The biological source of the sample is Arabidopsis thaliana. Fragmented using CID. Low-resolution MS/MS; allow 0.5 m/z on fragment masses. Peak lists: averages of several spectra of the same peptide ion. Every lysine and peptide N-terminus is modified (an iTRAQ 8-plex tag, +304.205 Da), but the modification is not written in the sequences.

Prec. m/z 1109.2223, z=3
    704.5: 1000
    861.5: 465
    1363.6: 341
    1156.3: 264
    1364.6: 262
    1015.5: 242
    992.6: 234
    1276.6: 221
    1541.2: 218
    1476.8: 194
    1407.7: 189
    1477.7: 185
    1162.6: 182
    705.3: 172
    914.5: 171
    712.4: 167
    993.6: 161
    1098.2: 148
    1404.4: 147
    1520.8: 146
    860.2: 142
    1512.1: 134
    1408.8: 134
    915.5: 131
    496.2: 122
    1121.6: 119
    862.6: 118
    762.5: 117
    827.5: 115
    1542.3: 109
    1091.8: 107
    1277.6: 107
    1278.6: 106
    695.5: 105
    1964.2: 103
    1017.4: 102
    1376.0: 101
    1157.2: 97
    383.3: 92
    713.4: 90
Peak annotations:
ion	m/z
y3+	383.3
y4+	496.2
y6+	712.4
y7+	827.5
y8+	914.5
y9+	1015.5
y10+	1162.6
y11+	1276.6
y12+	1363.6
y13+	1476.8
b4+	762.5
b5+	861.5
b6+	992.6
b7+	1121.6
b10+	1407.7
b10++	704.5
b11+	1520.8
b18++	1156.3
b25++	1541.2
b13-H2O++	860.2
y6+ iso1	713.4
b5+ iso1	862.6
b6+ iso1	993.6
y11+ iso1	1277.6
y12+ iso1	1364.6
b10+ iso1	1408.8
y13+ iso1	1477.7
Putative peptide: SQELVMETNALESLLSNFTSDTDIHAR (firm)
Modified residues: only the fixed ones
Monoisotopic mass: 3324.6451 Da
Bonds covered: 17 of 26
Stretches of unproven order: S1-L4, T8-A10, E12-L14, T22-D23, A26-R27